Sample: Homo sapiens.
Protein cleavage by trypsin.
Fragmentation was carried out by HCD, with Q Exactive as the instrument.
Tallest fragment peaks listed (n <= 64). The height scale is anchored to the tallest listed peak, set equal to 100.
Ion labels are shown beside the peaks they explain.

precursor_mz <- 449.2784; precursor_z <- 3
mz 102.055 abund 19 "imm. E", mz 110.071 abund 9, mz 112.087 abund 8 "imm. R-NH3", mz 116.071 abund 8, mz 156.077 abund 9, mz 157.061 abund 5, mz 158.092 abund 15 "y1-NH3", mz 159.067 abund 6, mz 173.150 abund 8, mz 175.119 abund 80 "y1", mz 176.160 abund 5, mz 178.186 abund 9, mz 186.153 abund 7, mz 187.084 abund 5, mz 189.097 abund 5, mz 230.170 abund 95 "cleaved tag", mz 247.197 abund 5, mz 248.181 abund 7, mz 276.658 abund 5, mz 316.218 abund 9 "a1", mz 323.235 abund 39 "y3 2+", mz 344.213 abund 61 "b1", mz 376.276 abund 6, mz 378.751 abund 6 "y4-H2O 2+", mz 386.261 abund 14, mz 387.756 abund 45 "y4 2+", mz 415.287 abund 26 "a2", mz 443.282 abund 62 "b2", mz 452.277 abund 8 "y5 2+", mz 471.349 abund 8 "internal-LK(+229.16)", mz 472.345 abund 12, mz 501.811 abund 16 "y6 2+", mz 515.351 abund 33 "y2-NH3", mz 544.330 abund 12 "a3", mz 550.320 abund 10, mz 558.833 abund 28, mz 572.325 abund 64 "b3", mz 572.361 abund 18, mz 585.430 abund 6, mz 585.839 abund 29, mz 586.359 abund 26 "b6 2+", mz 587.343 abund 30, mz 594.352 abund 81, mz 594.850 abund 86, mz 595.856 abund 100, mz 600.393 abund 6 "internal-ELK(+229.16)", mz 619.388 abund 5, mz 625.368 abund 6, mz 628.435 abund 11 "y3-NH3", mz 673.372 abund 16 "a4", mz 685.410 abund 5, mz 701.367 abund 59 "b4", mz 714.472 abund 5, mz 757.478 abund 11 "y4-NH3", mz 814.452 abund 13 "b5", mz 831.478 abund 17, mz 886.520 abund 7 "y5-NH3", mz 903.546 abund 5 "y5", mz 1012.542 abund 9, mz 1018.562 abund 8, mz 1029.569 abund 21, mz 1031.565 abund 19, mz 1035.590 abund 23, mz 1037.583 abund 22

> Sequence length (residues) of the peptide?
Length: 7 residues.

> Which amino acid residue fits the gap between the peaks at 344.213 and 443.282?
Difference 99.069, in line with valine (V) (residue mass 99.068).

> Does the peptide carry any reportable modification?
Yes, modified as follows: a TMT 6/10/11-plex tag on the N-terminus and a TMT 6/10/11-plex tag on K6.

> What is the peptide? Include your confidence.
(+229.16)-NVEELK(+229.16)R
ID confidence: near certain
Lower-ranked matches: n/a

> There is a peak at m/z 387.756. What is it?
Peak at m/z 387.756, assigned y4 2+: the last 4 residues (ELKR), charge 2+.